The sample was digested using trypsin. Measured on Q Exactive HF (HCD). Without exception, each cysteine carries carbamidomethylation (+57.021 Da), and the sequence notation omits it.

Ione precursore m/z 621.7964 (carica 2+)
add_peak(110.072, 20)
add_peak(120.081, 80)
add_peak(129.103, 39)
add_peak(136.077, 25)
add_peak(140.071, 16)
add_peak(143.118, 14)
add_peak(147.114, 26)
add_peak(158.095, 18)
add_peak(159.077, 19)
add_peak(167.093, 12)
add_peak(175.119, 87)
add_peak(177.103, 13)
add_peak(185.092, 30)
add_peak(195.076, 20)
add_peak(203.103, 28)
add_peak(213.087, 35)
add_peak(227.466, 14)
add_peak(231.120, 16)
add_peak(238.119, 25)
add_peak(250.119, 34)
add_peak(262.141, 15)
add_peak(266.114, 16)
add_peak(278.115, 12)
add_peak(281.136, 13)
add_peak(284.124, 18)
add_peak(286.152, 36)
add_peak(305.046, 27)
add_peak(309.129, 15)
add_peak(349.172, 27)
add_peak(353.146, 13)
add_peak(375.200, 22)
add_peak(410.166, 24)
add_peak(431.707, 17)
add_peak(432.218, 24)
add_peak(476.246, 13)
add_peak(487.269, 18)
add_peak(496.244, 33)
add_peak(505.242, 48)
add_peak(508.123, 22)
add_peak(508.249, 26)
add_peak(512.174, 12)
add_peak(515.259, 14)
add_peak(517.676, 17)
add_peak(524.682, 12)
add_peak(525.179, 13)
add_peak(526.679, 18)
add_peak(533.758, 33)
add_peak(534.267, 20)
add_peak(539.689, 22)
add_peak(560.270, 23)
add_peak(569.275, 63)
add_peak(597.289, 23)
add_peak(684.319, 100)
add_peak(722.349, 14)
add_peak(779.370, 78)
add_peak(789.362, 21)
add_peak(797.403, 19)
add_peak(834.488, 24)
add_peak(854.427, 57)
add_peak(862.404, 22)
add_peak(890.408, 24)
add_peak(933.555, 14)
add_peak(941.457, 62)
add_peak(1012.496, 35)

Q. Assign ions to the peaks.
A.
- 147.114: y1 +K
- 262.141: y2 +D
- 349.172: y3 +S
- 496.244: y4 +F
- 597.289: y5 +T
- 684.319: y6 +S
- 797.403: y7 +I
- 854.427: y8 +G
- 941.457: y9 +S
- 1012.496: y10 +A
- 129.103: y1-H2O
- 213.087: b2-H2O
- 284.124: b3-H2O
- 203.103: a2
- 120.081: immonium F

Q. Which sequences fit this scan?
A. ETASGISTFSDK
ID confidence: 99%
Runners-up: none close

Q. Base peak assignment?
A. The peak at m/z 684.319 belongs to y6, i.e. the last 6 residues (STFSDK), charge 1+.

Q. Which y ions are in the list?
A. y1, y2, y3, y4, y5, y6, y7, y8, y9 and y10.

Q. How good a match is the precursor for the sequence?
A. Compared with the calculated m/z (621.7961), the error amounts to +0.6 ppm.